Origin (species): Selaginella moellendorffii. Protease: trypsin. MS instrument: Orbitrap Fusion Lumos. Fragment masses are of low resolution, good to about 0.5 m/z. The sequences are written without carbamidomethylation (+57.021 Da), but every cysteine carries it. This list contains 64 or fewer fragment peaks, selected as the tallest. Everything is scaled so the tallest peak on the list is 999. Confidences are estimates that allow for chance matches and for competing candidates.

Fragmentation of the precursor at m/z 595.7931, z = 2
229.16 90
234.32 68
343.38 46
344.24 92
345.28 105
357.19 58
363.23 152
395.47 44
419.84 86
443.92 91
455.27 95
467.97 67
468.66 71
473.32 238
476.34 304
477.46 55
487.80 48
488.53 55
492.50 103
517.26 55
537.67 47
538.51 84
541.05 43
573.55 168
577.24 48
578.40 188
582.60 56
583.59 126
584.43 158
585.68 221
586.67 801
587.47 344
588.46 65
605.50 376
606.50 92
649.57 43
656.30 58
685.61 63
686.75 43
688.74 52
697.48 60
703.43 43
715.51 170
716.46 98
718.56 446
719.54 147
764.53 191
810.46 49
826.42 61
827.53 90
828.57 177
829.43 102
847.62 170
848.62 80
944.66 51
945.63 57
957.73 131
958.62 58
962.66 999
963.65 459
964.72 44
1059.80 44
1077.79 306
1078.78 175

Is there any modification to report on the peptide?
None.

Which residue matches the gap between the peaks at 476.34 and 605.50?
Gap: 129.16 | Match: glutamate (E) | Residue mass: 129.04

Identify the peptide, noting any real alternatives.
IDDELEIESK
Estimated confidence: almost certain

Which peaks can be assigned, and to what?
962.66 is y8; 586.67 is precursor-H2O++; 963.65 is y8 13C; 718.56 is y6; 605.50 is y5; 1077.79 is y9; 476.34 is y4; 473.32 is b4; 828.57 is b7; 1078.78 is y9 13C; 715.51 is b6; 847.62 is y7; 363.23 is y3; 719.54 is y6 13C; 957.73 is b8; 345.28 is y3-H2O; 829.43 is b7 13C; 716.46 is b6 13C; 455.27 is b4-H2O; 606.50 is y5 13C; 344.24 is b3; 229.16 is b2; 848.62 is y7 13C; 234.32 is y2; 697.48 is b6-H2O; 958.62 is b8 13C; 945.63 is y8-NH3; 477.46 is y4 13C; 944.66 is y8-H2O; 1059.80 is y9-H2O

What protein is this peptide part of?
Acyl-coenzyme A thioesterase 13 (SELMODRAFT_108421, D8S3W6), residues 96 to 105; the same sequence is also encoded elsewhere (other genes: 1).

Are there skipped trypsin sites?
None were missed.

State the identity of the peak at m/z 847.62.
The m/z 847.62 peak is y7, meaning the last 7 residues (ELEIESK), charge 1+.